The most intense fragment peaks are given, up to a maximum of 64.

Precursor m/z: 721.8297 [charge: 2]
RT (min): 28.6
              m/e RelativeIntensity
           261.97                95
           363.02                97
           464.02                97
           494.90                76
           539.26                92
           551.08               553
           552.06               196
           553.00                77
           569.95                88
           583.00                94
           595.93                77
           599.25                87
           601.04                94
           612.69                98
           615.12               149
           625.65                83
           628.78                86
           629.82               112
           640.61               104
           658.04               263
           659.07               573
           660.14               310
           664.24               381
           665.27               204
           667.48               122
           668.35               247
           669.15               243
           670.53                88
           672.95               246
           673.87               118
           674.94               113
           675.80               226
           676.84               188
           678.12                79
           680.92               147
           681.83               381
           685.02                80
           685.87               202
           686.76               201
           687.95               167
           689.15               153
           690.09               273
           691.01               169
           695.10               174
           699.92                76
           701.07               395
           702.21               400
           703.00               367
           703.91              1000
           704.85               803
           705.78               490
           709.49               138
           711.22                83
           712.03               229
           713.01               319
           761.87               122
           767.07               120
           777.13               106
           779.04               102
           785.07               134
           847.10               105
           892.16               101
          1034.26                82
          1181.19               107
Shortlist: {"NM[Oxidation]M[Oxidation]EQIISTTDK": "90%"}
Error: +1.4 ppm; Backbone bonds with an ion: 4 of 11; Residues the ladder does not order: N1-I6, T10-K12
Annotation: {"b2 or y2": 261.97, "y3": 363.02, "y4": 464.02, "y5": 551.08, "y5 iso1": 552.06, "y6": 664.24, "y6 iso1": 665.27, "p-H2O 2+": 713.01}

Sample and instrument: Protein cleavage by trypsin. Tandem mass spectra were obtained by CID. Fragment m/z values are accurate only to about 0.5.